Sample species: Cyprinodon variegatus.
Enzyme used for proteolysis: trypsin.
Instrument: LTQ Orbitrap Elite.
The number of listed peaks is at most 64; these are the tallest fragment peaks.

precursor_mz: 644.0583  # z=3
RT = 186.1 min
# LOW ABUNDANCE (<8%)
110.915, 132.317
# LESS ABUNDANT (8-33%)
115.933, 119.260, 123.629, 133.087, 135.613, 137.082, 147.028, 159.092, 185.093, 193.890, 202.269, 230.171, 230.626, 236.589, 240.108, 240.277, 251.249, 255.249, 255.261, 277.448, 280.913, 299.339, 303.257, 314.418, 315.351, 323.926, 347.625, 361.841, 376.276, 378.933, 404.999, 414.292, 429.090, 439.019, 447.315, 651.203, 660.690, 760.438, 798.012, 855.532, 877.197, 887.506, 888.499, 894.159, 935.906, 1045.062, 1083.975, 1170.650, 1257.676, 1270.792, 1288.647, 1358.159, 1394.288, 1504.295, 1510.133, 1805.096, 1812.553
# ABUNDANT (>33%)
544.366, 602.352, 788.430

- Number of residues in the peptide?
  14 residues.

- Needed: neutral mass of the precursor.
  The neutral mass is 1929.153 Da, from (m/z − 1.00728) × 3.

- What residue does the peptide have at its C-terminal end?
  It is lysine (K).

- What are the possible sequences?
  - [TMT6plex]-AIMGWVTTALLPAK[TMT6plex] (0.99)

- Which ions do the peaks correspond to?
  159.092,imm(W)
230.171,tag ion
376.276,y1
414.292,b2
447.315,y2
544.366,y3
602.352,b4
760.438,a5
788.430,b5
887.506,b6

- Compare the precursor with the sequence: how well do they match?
  The calculated m/z comes out at 644.0582, for an error of +0.2 ppm.

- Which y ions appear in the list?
  y1, y2 and y3.

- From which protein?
  Hydroxysteroid (17-beta) dehydrogenase 12b (A0A3Q2CDU9), residues 225 to 238.